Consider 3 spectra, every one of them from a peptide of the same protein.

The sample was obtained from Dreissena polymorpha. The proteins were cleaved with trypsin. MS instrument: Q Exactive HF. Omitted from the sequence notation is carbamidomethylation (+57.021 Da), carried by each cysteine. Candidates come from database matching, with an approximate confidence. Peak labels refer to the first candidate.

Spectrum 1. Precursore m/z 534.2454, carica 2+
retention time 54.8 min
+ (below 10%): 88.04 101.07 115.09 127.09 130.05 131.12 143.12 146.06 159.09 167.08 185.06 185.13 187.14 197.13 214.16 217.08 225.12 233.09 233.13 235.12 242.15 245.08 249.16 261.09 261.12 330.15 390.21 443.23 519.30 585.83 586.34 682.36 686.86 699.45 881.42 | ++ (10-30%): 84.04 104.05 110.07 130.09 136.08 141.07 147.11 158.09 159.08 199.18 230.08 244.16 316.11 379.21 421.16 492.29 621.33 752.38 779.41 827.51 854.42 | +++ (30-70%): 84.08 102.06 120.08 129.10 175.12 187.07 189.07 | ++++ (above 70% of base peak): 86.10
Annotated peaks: 175.12 y1 +R, 379.21 y3 +GF, 492.29 y4 +L, 621.33 y5 +E, 752.38 y6 +M, 881.42 y7 +E, 187.07 b2 +AD, 316.11 b3 +E, 158.09 y1-NH3, 159.08 a2, 84.04 imm(E-H2O), 86.10 imm(L/I), 88.04 imm(D), 102.06 imm(E), 104.05 imm(M), 120.08 imm(F)
Best hit: ADEMELGFR [almost certain]

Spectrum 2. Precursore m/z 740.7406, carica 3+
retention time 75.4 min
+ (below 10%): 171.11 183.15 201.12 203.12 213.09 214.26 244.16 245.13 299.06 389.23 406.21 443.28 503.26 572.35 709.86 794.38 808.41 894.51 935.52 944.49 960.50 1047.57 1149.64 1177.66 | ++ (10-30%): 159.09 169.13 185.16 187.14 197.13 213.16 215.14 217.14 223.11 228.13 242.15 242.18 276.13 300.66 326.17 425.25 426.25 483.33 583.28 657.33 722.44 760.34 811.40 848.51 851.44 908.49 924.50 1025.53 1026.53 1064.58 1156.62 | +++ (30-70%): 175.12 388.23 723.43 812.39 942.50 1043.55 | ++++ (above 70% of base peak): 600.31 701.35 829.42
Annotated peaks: 175.12 y1 +R, 388.23 y3 +NV, 503.26 y4 +D, 600.31 y5 +P, 300.66 y5^2, 701.35 y6 +T, 829.42 y7 +Q, 942.50 y8 +I, 1043.55 y9 +T, 1156.62 y10 +I, 242.18 b2 +LK, 483.33 b5 +AAV, 848.51 b8 +FAF, 935.52 b9 +S, 1064.58 b10 +E, 1177.66 b11 +I, 583.28 y5-NH3, 811.40 y7-H2O, 812.39 y7-NH3, 406.21 y7-H2O^2, 924.50 y8-H2O, 1025.53 y9-H2O, 1026.53 y9-NH3, 1047.57 b10-NH3, 908.49 b17-NH3^2, 171.11 AV internal, 187.14 IT-CO internal, 197.13 IT-H2O internal, 213.09 PD internal, 215.14 IT internal, 242.15 IQ internal
Best hit: LKAAVFAFSEITIQTPDNVR [almost certain]

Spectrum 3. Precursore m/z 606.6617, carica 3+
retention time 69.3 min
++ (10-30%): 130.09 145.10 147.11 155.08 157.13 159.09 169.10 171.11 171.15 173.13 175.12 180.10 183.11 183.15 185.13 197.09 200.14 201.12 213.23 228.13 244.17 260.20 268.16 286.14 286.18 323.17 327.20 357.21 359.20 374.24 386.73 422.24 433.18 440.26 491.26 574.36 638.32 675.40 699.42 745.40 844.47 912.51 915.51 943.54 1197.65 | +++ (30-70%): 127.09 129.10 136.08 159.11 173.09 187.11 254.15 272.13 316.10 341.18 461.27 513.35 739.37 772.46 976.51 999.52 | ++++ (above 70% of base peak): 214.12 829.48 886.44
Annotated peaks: 147.11 y1 +K, 260.20 y2 +L, 374.24 y3 +N, 461.27 y4 +S, 574.36 y5 +L, 675.40 y6 +T, 772.46 y7 +P, 386.73 y7^2, 829.48 y8 +G, 976.51 y9 +M[+15.9949], 173.09 b2 +AT, 129.10 y1-H2O, 130.09 y1-NH3, 357.21 y3-NH3, 912.51 y9-CH4SO, 1197.65 y12-CH4SO, 155.08 b2-H2O, 254.15 b3-H2O, 341.18 b4-H2O, 145.10 a2, 244.17 a3, 268.16 VSV-H2O internal, 272.13 VGD internal, 286.14 GDI internal, 286.18 VSV internal, 433.18 GDIM[+15.9949] internal
Best hit: ATVSVVGDIM[+15.9949]GPTLSNLK [almost certain]
Likely co-fragmented peptide: VNIFTFTQSR, charge 2, m/z 606.82; its peaks: 175.12 y1, 214.12 b2, 327.20 b3, 491.26 y4, 638.32 y5, 739.37 y6, 886.44 y7, 999.52 y8

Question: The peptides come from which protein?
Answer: Alpha-2-macroglobulin (DPMN_107739, A0A9D4K7I7).